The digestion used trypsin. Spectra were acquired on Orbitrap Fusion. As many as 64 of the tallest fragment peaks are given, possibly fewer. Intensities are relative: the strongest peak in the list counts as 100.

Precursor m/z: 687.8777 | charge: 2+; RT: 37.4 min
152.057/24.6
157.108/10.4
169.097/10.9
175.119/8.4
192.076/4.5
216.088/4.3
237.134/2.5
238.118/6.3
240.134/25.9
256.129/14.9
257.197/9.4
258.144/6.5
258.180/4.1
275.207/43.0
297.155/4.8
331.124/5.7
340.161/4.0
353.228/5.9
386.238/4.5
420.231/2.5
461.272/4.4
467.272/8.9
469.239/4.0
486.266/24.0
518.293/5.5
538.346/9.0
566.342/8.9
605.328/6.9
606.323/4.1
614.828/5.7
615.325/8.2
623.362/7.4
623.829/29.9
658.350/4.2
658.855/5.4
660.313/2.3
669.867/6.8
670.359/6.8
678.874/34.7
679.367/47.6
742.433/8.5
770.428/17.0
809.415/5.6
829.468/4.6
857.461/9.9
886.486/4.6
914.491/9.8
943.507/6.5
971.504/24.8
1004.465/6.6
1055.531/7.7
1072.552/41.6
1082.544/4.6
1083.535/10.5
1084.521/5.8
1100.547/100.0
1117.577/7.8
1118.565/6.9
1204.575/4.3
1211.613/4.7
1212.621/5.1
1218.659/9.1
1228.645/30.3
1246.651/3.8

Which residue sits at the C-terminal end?
K, lysine.

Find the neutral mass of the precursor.
From (m/z − 1.00728) × 2 we get 1373.741 Da.

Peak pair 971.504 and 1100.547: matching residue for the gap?
The interval measures 129.043 and matches glutamate (E), residue mass 129.043.

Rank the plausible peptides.
RPVNVGFSGGEKK [99%]

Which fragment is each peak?
mz,ion
237.134,b2-NH3
240.134,int EK-H2O
257.197,y2-H2O
258.144,int EK
258.180,y2-NH3
275.207,y2
331.124,int SGGE
353.228,b3
386.238,y3-H2O
420.231,b8-H2O 2+
461.272,y4
467.272,b4
518.293,y5
538.346,a5
566.342,b5
605.328,y6
614.828,b12 2+
615.325,b12 2+ 13C
623.362,b6
678.874,prec-H2O 2+
679.367,prec-NH3 2+
742.433,a7
770.428,b7
809.415,y8
829.468,a8
857.461,b8
886.486,a9
914.491,b9
943.507,a10
971.504,b10
1072.552,a11
1082.544,b11-H2O
1100.547,b11
1211.613,b12-NH3
1212.621,b12-NH3 13C
1218.659,y12
1228.645,b12